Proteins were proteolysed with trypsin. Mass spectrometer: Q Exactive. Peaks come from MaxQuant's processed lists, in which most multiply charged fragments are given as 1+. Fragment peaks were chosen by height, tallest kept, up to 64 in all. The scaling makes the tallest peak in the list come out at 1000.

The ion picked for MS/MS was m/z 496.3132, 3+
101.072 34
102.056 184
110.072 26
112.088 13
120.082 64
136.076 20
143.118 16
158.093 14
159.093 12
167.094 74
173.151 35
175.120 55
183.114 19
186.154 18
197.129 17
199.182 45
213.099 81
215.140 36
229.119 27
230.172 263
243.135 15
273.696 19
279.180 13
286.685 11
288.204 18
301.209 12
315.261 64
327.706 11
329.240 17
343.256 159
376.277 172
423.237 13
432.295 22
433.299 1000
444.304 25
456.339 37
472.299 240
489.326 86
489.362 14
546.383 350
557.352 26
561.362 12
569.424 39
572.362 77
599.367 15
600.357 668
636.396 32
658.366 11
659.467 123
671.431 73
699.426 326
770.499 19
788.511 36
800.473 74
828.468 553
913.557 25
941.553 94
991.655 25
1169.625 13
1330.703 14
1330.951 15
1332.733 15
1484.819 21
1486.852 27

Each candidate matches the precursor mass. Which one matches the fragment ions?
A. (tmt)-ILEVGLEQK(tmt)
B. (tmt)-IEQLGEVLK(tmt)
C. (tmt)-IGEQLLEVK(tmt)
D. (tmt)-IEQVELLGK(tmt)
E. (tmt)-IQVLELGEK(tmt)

Candidate D. Matches among the b and y ions: 3 for A, 5 for B, 2 for C, 12 for D and 2 for E.

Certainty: 99%
Peak annotations: y1 (376.277); y2 (433.299); y3 (546.383); y3^2 (273.696); y4 (659.467); y5 (788.511); b1 (343.256); b2 (472.299); b3 (600.357); b4 (699.426); b5 (828.468); b6 (941.553); y5-H2O (770.499); a1 (315.261); a2 (444.304); a3 (572.362); a4 (671.431); a5 (800.473); a6 (913.557); internal EL-CO (215.140); internal VE (229.119); internal EL (243.135); Imm-Q (101.072); Imm-E (102.056); intact tag (230.172)